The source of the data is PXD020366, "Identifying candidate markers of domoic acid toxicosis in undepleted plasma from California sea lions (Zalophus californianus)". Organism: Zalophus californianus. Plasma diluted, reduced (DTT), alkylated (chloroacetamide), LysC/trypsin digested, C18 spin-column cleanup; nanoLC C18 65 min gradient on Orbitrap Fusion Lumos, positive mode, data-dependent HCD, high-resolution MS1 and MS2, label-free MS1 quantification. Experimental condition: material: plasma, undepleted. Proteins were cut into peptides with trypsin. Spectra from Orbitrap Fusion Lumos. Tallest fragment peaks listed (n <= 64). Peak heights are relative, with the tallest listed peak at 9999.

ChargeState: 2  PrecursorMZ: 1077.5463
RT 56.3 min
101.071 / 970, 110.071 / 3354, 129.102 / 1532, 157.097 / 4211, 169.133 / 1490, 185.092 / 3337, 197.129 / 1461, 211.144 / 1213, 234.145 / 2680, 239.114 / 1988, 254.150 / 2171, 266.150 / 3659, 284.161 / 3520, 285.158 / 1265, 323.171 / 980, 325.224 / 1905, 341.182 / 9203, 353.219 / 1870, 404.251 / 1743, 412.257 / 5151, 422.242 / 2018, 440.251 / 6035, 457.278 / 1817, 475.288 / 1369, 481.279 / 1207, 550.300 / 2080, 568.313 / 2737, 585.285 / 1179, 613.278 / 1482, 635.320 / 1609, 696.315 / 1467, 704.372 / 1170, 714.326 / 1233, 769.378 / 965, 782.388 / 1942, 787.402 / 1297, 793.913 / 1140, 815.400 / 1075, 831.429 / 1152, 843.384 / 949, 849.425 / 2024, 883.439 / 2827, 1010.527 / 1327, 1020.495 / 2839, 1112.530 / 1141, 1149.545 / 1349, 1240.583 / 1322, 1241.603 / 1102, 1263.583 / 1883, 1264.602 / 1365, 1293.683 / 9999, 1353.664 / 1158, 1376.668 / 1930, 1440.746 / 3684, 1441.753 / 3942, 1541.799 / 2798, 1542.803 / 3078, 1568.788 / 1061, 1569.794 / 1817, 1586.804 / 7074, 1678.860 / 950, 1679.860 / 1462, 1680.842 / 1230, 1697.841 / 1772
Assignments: 234.145 is y(2) +SK, 404.251 is y(4) +GL, 475.288 is y(5) +A, 635.320 is y(6) +C[Carbamidomethyl], 782.388 is y(7) +F, 883.439 is y(8) +T, 1020.495 is y(9) +H, 1149.545 is y(10) +E, 1263.583 is y(11) +N, 1376.668 is y(12) +L, 1586.804 is y(14) +PI, 793.913 is y(14) 2+, 185.092 is b(2) +SP, 284.161 is b(3) +V, 341.182 is b(4) +G, 440.251 is b(5) +V, 568.313 is b(6) +Q, 129.102 is y(1)-H2O, 457.278 is y(5)-H2O, 1568.788 is y(14)-H2O, 1697.841 is y(15)-NH3, 849.425 is y(15)-NH3 2+, 266.150 is b(3)-H2O, 323.171 is b(4)-H2O, 422.242 is b(5)-H2O, 550.300 is b(6)-H2O, 157.097 is a(2), 412.257 is a(5), 169.133 is int(PV-CO), 197.129 is int(PV), 211.144 is int(PI), 239.114 is int(HT), 254.150 is int(PVG), 285.158 is int(GVQ), 353.219 is int(PVGV), 481.279 is int(PVGVQ), 704.372 is int(PILNEH), 101.071 is imm(Q), 110.071 is imm(H), 1569.794 is y(14)-H2O M+1
Possible identities:
* SPVGVQPILNEHTFC[Carbamidomethyl]AGLSK (prob. 0.90)
Modifications: carbamidomethylation on C15 | Elemental formula: C95H152N26O29S | Error: -7.4 ppm | Bonds covered: 15 of 19 | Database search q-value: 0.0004 | Precursor neutral mass: 2153.078 Da